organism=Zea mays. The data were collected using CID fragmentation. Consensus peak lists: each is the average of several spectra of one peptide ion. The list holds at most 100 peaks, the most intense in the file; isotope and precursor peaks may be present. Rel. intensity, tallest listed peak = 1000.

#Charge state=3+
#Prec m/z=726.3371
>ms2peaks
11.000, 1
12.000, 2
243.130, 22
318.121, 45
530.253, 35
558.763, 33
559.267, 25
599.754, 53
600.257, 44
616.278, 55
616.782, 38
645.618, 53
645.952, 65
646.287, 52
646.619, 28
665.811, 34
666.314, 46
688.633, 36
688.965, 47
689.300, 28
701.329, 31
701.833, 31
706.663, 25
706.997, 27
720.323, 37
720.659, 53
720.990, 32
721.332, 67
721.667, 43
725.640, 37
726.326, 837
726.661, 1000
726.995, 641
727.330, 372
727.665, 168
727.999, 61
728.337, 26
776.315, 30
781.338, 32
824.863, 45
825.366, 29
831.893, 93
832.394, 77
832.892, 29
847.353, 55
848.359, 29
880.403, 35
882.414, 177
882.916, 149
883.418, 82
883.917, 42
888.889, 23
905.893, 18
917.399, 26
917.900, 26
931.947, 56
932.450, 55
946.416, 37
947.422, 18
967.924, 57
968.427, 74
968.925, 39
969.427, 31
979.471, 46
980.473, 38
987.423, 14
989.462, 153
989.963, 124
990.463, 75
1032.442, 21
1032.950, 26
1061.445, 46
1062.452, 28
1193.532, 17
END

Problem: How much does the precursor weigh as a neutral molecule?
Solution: The expression (m/z − 1.00728) × 3 evaluates to 2175.989 Da.

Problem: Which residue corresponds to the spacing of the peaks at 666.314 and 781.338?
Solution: Difference 115.024, in line with aspartate (D) (residue mass 115.027).

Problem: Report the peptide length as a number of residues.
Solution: The peptide is 19 residues long.

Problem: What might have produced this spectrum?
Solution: IETGHQDVVHDVAMDYYGK
Certainty: almost certain

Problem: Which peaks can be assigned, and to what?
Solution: {"530.253": "y4", "776.315": "y6", "847.353": "y7", "946.416": "y8", "1061.445": "y9", "599.754": "y10^2", "888.889": "y15^2", "917.399": "y16^2", "967.924": "y17^2", "645.618": "y17^3", "1032.442": "y18^2", "688.633": "y18^3", "243.130": "b2", "666.314": "b6", "781.338": "b7", "880.403": "b8", "979.471": "b9", "558.763": "b10^2", "616.278": "b11^2", "665.811": "b12^2", "701.329": "b13^2", "905.893": "b16^2", "987.423": "b17^2", "720.323": "p-H2O^3", "726.326": "p^3", "559.267": "b10^2 13C", "600.257": "y10^2 13C", "616.782": "b11^2 13C", "645.952": "y17^3 13C", "646.287": "y17^3 13C2", "646.619": "y17^3 13C3", "688.965": "y18^3 13C", "689.300": "y18^3 13C2", "701.833": "b13^2 13C", "720.659": "p-H2O^3 13C", "720.990": "p-H2O^3 13C2", "721.332": "p-H2O^3 13C3", "726.661": "p^3 13C", "726.995": "p^3 13C2", "727.330": "p^3 13C3", "848.359": "y7 13C", "917.900": "y16^2 13C", "947.422": "y8 13C", "968.427": "y17^2 13C", "968.925": "y17^2 13C2", "969.427": "y17^2 13C3", "980.473": "b9 13C", "1032.950": "y18^2 13C", "1062.452": "y9 13C"}